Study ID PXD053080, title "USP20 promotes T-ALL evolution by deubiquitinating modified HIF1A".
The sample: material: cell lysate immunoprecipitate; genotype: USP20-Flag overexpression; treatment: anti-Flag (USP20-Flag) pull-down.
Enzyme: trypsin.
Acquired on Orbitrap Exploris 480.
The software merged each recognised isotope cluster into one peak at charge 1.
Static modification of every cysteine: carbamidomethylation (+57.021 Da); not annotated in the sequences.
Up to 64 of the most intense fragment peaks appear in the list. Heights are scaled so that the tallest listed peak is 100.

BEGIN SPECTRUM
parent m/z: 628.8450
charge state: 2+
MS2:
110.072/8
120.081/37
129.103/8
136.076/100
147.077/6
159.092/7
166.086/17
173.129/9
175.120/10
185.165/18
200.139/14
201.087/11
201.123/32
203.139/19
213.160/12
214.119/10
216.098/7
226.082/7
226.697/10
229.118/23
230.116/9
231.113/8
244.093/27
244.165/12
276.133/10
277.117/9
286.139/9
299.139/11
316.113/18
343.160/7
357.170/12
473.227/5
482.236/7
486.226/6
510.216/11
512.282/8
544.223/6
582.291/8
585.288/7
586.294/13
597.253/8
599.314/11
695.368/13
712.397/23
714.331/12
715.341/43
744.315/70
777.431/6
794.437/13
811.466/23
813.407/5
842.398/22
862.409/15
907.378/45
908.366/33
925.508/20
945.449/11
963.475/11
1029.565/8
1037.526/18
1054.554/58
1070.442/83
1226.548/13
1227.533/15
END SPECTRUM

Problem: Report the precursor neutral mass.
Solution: 1255.675 Da, which is the difference m/z − 1.00728 multiplied by 2.

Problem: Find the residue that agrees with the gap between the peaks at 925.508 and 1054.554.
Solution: With a residue mass of 129.043, glutamate (E) matches the gap of 129.046.

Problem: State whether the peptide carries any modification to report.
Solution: None to report.

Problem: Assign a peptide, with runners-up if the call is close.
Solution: VIGNQSLVNELA
Certainty: 99%

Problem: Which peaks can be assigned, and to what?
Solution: a2 at 185.165, y2 at 203.139, b2 at 213.160, internal VNE at 343.160, b5 at 512.282, b6-NH3 at 582.291, b6 at 599.314, b7-NH3 at 695.368, b7 at 712.397, b8-NH3 at 794.437, b8 at 811.466, b9 at 925.508, b10-NH3 at 1037.526, b10 at 1054.554

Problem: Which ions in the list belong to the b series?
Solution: b2, b5, b6, b7, b8, b9 and b10.